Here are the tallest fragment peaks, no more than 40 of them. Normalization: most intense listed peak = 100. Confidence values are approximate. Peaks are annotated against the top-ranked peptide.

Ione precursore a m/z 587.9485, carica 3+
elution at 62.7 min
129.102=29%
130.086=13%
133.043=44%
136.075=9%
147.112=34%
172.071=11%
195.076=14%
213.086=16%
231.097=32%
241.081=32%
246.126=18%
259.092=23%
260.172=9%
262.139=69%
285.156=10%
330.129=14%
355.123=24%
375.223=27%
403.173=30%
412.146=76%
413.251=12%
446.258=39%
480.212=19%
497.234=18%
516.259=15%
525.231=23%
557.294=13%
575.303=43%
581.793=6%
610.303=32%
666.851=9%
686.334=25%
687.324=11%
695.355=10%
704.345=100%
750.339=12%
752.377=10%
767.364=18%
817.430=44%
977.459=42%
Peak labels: 129.102 is y1-18; 130.086 is y1-17; 133.043 is C(cam) immonium; 147.112 is y1; 172.071 is internal-NG; 231.097 is a2; 241.081 is b2-18; 259.092 is b2; 262.139 is y2; 285.156 is internal-NGL; 330.129 is internal-EEA; 355.123 is b3-18; 375.223 is y3; 403.173 is internal-K(gg)C(cam); 412.146 is b4-18; 413.251 is internal-GLK(gg); 446.258 is y4; 516.259 is internal-LK(gg)C(cam); 525.231 is b5-18; 557.294 is y5-18; 575.303 is y5; 610.303 is y9^2; 686.334 is y6-18; 687.324 is y6-17; 695.355 is y11^2; 704.345 is y6; 752.377 is y12^2; 767.364 is b6-18; 817.430 is y7; 977.459 is y8
Top candidate: EENGLK(gg)C(cam)IEEAIDK [high, 99%]
Chemical formula: C72H120N20O29S
Monoisotopic mass: 1760.8251 Da
Intensity explained: 87%
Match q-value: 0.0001
Neutral mass: 1760.824 Da
Residues whose order the peaks leave open: G4-L5

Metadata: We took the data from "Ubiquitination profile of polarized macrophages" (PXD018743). Sample species: Mus musculus. Sample details: material: macrophages; treatment: interleukin-4; extract: K-ε-GG ubiquitin remnant peptide enrichment. Enzyme used for proteolysis: trypsin. Mass spectrometer Q Exactive, fragmentation HCD.